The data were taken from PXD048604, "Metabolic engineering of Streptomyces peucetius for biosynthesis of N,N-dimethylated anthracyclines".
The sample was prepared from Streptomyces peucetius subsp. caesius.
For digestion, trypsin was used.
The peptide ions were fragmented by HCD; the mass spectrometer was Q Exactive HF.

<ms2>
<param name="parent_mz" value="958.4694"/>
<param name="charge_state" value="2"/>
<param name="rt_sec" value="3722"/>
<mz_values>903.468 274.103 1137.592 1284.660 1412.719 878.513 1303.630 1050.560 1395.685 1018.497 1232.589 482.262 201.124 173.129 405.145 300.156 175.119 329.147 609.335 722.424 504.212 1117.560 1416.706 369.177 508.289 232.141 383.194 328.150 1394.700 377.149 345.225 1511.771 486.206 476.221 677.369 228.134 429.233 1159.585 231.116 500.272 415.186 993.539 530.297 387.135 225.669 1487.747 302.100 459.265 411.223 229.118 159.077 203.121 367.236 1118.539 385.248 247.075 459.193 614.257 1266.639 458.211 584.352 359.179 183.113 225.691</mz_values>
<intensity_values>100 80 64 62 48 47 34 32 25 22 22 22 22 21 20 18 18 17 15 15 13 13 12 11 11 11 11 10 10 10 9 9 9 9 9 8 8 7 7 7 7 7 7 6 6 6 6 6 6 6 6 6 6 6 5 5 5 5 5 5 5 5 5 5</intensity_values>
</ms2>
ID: TGDMVQFSGDGVLTYLGR - 99%
Mods: none
Calculated mass: 1914.9146 Da
Matched intensity: 57%
Bonds covered: 15 of 17
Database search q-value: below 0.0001
Neutral mass: 1914.924 Da
Stretches of unproven order: T1-G2, G11-V12
Explained peaks: 274.103 b3, 1137.592 y11, 1284.660 y12, 1412.719 y13, 878.513 y8, 1050.560 y10, 1395.685 y13-17, 405.145 b4, 175.119 y1, 329.147 GDGV internal, 609.335 y5, 722.424 y6, 504.212 b5, 508.289 y4, 232.141 y2, 1394.700 y13-18, 377.149 a4, 345.225 y3, 1511.771 y14, 486.206 b5-18, 476.221 a5, 228.134 VQ internal, 231.116 MV internal, 993.539 y9, 387.135 b4-18, 159.077 b2, 203.121 MV-28 internal, 247.075 DM internal, 614.257 b6-18, 1266.639 y12-18
Likely interfering peptide: TVIDALADVDPEFAGQVR, 2+, precursor 958.49. Ions: 201.124 b2, 429.233 b4, 459.265 y4, 500.272 b5, 677.369 y6, 903.468 y8, 1018.497 y9, 1117.560 y10, 1232.589 y11, 1303.630 y12, 1416.706 y13, 1487.747 y14